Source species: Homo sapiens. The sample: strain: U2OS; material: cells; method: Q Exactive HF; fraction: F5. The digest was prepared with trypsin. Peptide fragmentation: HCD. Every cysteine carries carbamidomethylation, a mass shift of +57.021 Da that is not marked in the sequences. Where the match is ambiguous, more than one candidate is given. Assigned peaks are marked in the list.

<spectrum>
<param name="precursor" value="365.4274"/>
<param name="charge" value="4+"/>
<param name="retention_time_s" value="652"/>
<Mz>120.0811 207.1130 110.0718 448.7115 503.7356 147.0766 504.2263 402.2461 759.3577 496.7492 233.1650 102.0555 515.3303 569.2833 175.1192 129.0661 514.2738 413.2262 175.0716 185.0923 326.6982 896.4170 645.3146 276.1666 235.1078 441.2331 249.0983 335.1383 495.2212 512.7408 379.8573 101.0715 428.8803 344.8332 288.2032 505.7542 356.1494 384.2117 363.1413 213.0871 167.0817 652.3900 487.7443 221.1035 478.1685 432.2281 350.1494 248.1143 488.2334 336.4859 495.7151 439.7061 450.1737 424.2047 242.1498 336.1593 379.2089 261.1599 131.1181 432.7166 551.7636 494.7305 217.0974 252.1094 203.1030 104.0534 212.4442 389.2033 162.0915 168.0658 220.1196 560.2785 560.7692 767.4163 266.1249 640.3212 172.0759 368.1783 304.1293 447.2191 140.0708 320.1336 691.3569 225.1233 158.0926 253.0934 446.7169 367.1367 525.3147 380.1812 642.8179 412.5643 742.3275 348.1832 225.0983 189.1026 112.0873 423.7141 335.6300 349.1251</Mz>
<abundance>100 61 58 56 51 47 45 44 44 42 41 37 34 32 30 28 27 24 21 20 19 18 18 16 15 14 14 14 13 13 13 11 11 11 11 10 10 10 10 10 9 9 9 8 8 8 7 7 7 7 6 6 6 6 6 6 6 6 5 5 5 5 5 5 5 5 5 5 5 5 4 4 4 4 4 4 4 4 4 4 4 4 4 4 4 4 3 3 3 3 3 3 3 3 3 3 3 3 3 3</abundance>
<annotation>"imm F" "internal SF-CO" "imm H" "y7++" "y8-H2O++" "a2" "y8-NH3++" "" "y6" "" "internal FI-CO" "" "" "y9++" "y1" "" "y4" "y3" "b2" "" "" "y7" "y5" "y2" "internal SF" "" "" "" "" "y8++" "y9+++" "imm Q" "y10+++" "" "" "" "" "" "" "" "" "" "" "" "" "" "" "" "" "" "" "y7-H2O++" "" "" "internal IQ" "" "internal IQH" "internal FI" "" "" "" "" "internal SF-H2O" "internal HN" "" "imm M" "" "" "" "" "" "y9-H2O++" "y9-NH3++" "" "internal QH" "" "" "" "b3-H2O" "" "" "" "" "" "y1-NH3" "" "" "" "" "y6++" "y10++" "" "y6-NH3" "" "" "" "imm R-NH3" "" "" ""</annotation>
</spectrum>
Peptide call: SSFIQHNMTHTR
Est. probability: 99%
From protein: Zinc finger protein 599 (ZNF599, Q96NL3); Protein's organism: Homo sapiens; Observed mass: 1457.680 Da